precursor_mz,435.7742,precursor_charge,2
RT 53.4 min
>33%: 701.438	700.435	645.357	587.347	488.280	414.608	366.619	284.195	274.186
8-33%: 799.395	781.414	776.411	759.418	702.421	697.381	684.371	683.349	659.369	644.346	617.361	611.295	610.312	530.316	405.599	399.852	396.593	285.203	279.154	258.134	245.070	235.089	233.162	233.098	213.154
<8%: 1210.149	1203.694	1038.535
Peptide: GLLVVDVR (95%)
PTMs: none; Mass error: +0.5 ppm; Intensity explained: 42%; Bonds covered: 4 of 7; From protein: Rhodanese domain-containing protein (GSONMT00058974001, A0A060XWR9); Protein's organism: Oncorhynchus mykiss; Precursor neutral mass: 869.534 Da
What each peak is: 274.186 [y2]; 587.347 [y5]; 488.280 [y4]; 700.435 [y6]; 284.195 [b3]

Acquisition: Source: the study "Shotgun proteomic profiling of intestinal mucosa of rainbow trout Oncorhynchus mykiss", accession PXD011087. The sample was obtained from Oncorhynchus mykiss. Rainbow trout were bath-exposed to Yersinia ruckeri biotype 1 (CSF007-82) or biotype 2 (A7959-11), or mock-exposed to sterile broth, and the posterior intestinal mucosa was sampled to profile proteome changes. Pools of three fish form three biological replicates per group; these runs are the information-dependent acquisition runs at 3 days post exposure. Sample details: material: posterior intestinal mucosa; treatment: mock exposure (sterile tryptic soya broth); time: 3 days post exposure; extract: FASP tryptic digest. Digestion protease: trypsin. Instrument: TripleTOF 5600.